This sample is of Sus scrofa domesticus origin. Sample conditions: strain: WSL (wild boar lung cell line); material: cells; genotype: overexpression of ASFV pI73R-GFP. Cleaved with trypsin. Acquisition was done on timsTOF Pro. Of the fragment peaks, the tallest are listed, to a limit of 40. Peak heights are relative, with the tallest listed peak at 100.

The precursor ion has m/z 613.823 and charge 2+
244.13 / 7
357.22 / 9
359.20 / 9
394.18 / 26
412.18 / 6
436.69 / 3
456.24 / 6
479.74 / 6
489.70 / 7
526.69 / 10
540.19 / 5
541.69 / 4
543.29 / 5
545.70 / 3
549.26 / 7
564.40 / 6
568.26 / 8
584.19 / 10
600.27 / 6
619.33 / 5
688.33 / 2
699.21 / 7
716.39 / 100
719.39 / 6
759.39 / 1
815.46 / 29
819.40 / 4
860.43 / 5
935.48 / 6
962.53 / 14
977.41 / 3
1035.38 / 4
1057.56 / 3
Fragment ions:
mz,ion
619.33,y6
716.39,y7 +P
815.46,y8 +V
962.53,y9 +F
412.18,b3 +YTF
244.13,y2-NH3
357.22,y3-NH3
394.18,b3-H2O
456.24,internal PSASL
Top candidate: YTFVPSASLNK, probable
Elemental formula: C57H87N13O17; Monoisotopic mass: 1225.6343 Da; Bonds covered: 4 of 10; Neutral mass: 1225.631 Da; Order taken from the database: Y1-T2, S6-K11